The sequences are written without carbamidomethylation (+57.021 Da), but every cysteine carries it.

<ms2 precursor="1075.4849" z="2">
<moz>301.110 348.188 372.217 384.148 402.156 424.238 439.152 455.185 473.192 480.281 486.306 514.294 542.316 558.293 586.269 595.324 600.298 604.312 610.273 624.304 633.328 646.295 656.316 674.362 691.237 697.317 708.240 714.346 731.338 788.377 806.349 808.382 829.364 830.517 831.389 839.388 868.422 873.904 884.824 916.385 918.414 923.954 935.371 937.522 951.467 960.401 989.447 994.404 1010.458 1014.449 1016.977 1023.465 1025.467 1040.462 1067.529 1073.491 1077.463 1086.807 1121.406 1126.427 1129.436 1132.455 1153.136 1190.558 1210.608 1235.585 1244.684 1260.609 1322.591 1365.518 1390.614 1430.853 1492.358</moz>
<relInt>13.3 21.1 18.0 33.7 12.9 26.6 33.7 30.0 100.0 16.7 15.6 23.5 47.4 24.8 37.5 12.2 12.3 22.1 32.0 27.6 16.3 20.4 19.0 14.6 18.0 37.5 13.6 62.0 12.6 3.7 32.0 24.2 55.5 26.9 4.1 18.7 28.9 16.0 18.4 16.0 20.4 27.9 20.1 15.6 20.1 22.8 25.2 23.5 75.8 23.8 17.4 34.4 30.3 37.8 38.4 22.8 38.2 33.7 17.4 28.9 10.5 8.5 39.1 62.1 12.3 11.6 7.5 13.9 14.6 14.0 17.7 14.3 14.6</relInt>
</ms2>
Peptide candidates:
- TANDAIQDMLCDMEGLPQK: 90%
Modifications: only the fixed ones; Chemical formula: C87H144N24O33S3; Calculated mass: 2148.9490 Da; Precursor error: +2.9 ppm; Matched intensity: 35%; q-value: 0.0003; Source protein: Afamin (Afm, O89020); Taxon: Mus musculus; Stretches of unproven order: T1-A2, N3-D4, C11-E14, G15-L16, P17-K19
What each peak is:
| m/z | ion |
|---|---|
| 473.192 | b5 |
| 1190.558 | y10 |
| 714.346 | b7 |
| 829.364 | b8 |
| 542.316 | y5 |
| 1077.463 | y9 |
| 697.317 | b7-NH3 |
| 586.269 | b6 |
| 384.148 | b4-H2O |
| 455.185 | b5-H2O |
| 989.447 | y17²⁺ |
| 960.401 | b9 |
| 1073.491 | b10 |
| 839.388 | y14²⁺ |
| 372.217 | y3 |
| 301.110 | int. AND |
| 402.156 | b4 |

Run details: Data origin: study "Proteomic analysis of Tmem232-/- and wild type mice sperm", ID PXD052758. The sample derives from Mus musculus. Sample conditions: material: sperm from caudal epididymis; time: 8 weeks old; multiplexed genotypes: Tmem232 knockout and wild type. The sample was digested using trypsin. Instrument | timsTOF Pro. Peaks come from MaxQuant's processed lists, in which most multiply charged fragments are given as 1+.